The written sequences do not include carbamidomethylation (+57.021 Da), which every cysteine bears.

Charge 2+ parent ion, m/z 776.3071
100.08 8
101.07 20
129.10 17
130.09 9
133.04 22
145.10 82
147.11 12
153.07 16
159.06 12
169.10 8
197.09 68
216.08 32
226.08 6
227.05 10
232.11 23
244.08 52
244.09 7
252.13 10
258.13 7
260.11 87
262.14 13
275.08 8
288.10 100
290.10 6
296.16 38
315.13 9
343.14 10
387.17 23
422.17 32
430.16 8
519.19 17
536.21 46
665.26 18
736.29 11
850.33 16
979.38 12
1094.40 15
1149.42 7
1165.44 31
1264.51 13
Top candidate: (+26.02)-TCVADENAENCDK
ID confidence: 0.80
Alternatives: nothing close
Measured neutral mass: 1550.600 Da
Annotation:
100.08 8 a1
101.07 20 ?
129.10 17 y1-18
130.09 9 y1-17
133.04 22 imm. C(cam)
145.10 82 ?
147.11 12 y1
153.07 16 ?
159.06 12 ?
169.10 8 ?
197.09 68 ?
216.08 32 ?
226.08 6 int. EN-18
227.05 10 ?
232.11 23 ?
244.08 52 ?
244.09 7 int. EN
252.13 10 ?
258.13 7 ?
260.11 87 a2
262.14 13 y2
275.08 8 int. NC
288.10 100 b2
290.10 6 ?
296.16 38 ?
315.13 9 int. ENA
343.14 10 ?
387.17 23 b3
422.17 32 y3
430.16 8 int. ADEN
519.19 17 y4-17
536.21 46 y4
665.26 18 y5
736.29 11 y6
850.33 16 y7
979.38 12 y8
1094.40 15 y9
1149.42 7 ?
1165.44 31 y10
1264.51 13 y11

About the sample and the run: Source organism: Rattus norvegicus. Proteolysis was carried out with trypsin.